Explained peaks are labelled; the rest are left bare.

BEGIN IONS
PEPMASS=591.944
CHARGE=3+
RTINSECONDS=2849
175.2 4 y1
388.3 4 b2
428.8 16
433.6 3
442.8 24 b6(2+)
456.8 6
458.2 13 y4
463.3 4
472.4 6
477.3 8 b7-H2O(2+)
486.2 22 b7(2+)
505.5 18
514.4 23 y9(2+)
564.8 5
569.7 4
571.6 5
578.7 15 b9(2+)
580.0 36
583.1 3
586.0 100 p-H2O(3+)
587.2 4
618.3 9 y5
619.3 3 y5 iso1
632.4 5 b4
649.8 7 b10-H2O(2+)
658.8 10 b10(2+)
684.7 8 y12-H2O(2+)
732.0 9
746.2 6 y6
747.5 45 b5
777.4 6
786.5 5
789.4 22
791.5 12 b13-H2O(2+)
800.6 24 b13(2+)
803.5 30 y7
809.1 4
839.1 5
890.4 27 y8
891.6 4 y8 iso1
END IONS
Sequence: [TMT6plex]-TGPFDHSGQC[Carbamidomethyl]PADR
Conf.: very strong
Modified residues: a TMT 6/10/11-plex tag on the N-terminus and carbamidomethylation on C10
Formula: C71[13C]4H113N22[15N]O25S
Calculated monoisotopic mass: 1772.8103 Da
Cleavages seen: 9 of 13
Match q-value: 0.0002
From protein: Notchless protein (PAPYR_284, A0ABQ8UX47)
Neutral mass: 1772.810 Da

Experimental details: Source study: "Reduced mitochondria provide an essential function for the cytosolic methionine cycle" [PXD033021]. Species of origin: Paratrimastix pyriformis. The sample: material: cells; tmt channels: differential centrifugation subcellular fractions (LOPIT). Enzyme: trypsin. Fragmentation was carried out by CID, with Orbitrap Fusion as the instrument. Expect fragment mass errors of up to 0.5 m/z.